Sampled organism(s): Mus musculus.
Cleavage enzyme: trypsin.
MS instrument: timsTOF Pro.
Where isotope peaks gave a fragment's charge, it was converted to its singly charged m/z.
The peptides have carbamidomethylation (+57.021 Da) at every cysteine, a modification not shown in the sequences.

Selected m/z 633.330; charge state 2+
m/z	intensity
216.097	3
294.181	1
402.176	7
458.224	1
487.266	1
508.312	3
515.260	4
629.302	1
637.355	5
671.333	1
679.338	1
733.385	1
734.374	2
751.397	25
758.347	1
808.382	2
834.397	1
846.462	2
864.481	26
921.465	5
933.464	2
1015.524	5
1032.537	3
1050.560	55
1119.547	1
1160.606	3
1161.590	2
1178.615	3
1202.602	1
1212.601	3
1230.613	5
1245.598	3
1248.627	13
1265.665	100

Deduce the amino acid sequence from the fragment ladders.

Charge 2+ and m/z 633.330 put the neutral mass of the precursor at 1264.645 Da.

y series, reading in from the C-terminus, initial value water plus a proton (19.018):
y2 294.181: +275.163 = a gap that may be F + K (this step gives no order)
y 508.312: +214.131 = a gap that may be L/I + T (this step gives no order)
y 637.355: +129.043 = E
y 751.397: +114.042 = N
y 864.481: +113.084 = L/I
y 1050.560: +186.079 = W
y 1178.615: +128.055 = Q
Subtracting the last y ion from MH+: 87.04 = S

b ions read from the N-terminal end; the starting point is a proton (1.007):
b2 216.097: +215.090 = a gap that may be N + T, or Q + S (this step gives no order)
b3 402.176: +186.079 = W
b4 515.260: +113.084 = L/I
b5 629.302: +114.042 = N
b6 758.347: +129.045 = E
b 1119.547: +361.200 = a stretch of undetermined residues
End of the b ladder to MH+ - H2O: 128.10 = K

Given the precursor mass, the b ion at 1119.547 and the y ion at 294.181 break bonds that are 147.07 apart: F

Reading, N- to C-terminus: SQWLNE<gap 214.131>FK (unresolved stretches are given as masses). Read L as L or I.

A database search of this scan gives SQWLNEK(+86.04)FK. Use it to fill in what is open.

The gap of 214.131 is K(+86.04), calculated 214.132.
The peptide's calculated mass is 1264.645 Da.

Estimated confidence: high
Ion assignments: 294.181 y2 | 508.312 y3 | 637.355 y4 | 751.397 y5 | 864.481 y6 | 1050.560 y7 | 1178.615 y8 | 216.097 b2 | 402.176 b3 | 515.260 b4 | 629.302 b5 | 758.347 b6 | 1119.547 b8 | 733.385 y5-H2O | 734.374 y5-NH3 | 846.462 y6-H2O | 1160.606 y8-H2O | 1161.590 y8-NH3 | 487.266 a4 | 458.224 NEK(+86.04) internal